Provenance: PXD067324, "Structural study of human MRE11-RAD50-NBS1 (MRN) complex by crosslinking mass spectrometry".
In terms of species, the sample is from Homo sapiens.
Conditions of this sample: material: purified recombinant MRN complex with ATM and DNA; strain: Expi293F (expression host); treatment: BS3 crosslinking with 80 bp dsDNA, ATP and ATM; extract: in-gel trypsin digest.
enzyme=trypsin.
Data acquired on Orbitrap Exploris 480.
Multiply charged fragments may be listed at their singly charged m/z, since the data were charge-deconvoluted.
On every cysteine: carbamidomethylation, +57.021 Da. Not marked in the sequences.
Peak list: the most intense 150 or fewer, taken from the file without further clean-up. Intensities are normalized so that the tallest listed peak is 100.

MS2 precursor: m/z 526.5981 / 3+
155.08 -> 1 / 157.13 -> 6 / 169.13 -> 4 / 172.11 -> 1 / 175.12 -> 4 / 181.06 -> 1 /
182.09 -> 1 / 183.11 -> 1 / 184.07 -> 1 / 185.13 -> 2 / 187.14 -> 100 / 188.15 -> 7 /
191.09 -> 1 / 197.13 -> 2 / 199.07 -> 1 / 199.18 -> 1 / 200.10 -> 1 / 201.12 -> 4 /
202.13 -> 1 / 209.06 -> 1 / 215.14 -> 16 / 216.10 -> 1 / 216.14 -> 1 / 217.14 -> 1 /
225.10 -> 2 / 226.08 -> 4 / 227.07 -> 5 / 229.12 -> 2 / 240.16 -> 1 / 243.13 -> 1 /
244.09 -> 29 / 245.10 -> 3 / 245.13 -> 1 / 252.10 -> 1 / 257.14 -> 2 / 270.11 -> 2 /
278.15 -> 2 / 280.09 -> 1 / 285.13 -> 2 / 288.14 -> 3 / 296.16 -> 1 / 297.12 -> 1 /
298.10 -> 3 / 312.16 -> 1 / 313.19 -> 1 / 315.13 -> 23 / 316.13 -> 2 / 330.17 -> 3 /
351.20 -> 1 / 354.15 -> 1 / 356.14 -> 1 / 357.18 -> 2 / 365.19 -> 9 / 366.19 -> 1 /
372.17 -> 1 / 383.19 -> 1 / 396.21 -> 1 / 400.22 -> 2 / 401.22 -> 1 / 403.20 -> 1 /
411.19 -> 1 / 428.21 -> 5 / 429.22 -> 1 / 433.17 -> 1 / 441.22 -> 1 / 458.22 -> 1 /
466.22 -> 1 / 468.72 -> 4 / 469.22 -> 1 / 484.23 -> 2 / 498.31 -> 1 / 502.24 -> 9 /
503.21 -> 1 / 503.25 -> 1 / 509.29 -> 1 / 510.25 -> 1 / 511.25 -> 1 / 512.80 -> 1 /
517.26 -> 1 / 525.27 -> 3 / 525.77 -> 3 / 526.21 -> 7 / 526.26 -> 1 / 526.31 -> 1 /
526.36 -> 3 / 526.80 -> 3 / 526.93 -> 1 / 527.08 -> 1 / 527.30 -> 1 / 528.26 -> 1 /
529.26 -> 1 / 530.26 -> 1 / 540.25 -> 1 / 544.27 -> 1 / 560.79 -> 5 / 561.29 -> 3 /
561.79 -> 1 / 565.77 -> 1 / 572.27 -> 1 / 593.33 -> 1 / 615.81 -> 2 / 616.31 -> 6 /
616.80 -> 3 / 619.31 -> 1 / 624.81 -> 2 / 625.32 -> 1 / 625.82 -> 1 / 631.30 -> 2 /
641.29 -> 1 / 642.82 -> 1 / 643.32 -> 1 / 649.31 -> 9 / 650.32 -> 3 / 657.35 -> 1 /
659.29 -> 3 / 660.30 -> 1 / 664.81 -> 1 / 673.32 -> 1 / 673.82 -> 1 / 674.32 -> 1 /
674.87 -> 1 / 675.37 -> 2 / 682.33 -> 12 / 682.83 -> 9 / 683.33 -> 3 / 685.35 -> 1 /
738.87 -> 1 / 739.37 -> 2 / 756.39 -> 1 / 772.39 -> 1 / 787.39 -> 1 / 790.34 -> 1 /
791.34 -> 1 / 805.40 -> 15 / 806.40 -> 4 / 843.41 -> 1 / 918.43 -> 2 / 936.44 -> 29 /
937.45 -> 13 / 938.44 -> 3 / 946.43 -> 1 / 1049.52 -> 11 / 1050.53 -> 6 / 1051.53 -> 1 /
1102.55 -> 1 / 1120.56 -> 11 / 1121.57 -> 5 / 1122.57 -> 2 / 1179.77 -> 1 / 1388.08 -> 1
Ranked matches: {"TLDQAIMK(+27.99)FHSMK": "probable, 90%"}
Mods: formylation on K8
Calculated mass: 1576.7742 Da
Protein match: DNA repair protein RAD50 (RAD50, Q92878)
Precursor neutral mass: 1576.772 Da
Stretches of unproven order: M12-K13
Peak labels: int AI-CO = 157.13, int QA-CO = 172.11, int AI = 185.13, a2 = 187.14, a2 isotope = 188.15, b2-H2O = 197.13, int QA = 200.10, int LD-CO = 201.12, int LD-CO isotope = 202.13, b2 = 215.14, int DQ-CO = 216.10, b2 isotope = 216.14, int IM-CO = 217.14, int HS = 225.10, int LD = 229.12, int DQ = 244.09, int DQ isotope = 245.10, int IM = 245.13, int FH-CO = 257.14, y2 = 278.15, int FH = 285.13, int MK(+27.99) = 288.14, b3-H2O = 312.16, int QAI = 313.19, int DQA = 315.13, int DQA isotope = 316.13, b3 = 330.17, int FHS-H2O = 354.15, int HSM = 356.14, int LDQ = 357.18, y3 = 365.19, y3 isotope = 366.19, int FHS = 372.17, int IMK(+27.99) = 401.22, y6++ = 403.20, int LDQA = 428.21, int LDQA isotope = 429.22, int K(+27.99)FH = 441.22, b4 = 458.22, y7++ = 468.72, y7++ isotope = 469.22, y4-H2O = 484.23, y4 = 502.24, int FHSM = 503.21, y4 isotope = 503.25, b5-H2O = 511.25, int K(+27.99)FHS = 528.26, b5 = 529.26, b5 isotope = 530.26, y9++ = 560.79, y9++ isotope = 561.29, int MK(+27.99)FH = 572.27, y10-H2O++ = 615.81, y10-NH3++ = 616.31, y10-NH3++ isotope = 616.80, y10++ = 624.81, y10++ isotope = 625.32, y10++ 2nd isotope = 625.82, y5-H2O = 631.30, y5 = 649.31, y5 isotope = 650.32, y11-H2O++ = 673.32, y11-NH3++ = 673.82, y11-NH3++ isotope = 674.32, y11++ = 682.33, y11++ isotope = 682.83, y11++ 2nd isotope = 683.33, y12++ = 738.87, y6-H2O = 787.39, y6 = 805.40, y6 isotope = 806.40, y7-H2O = 918.43, y7 = 936.44, y7 isotope = 937.45, y7 2nd isotope = 938.44, y8 = 1049.52, y8 isotope = 1050.53, y8 2nd isotope = 1051.53, y9-H2O = 1102.55, y9 = 1120.56, y9 isotope = 1121.57, y9 2nd isotope = 1122.57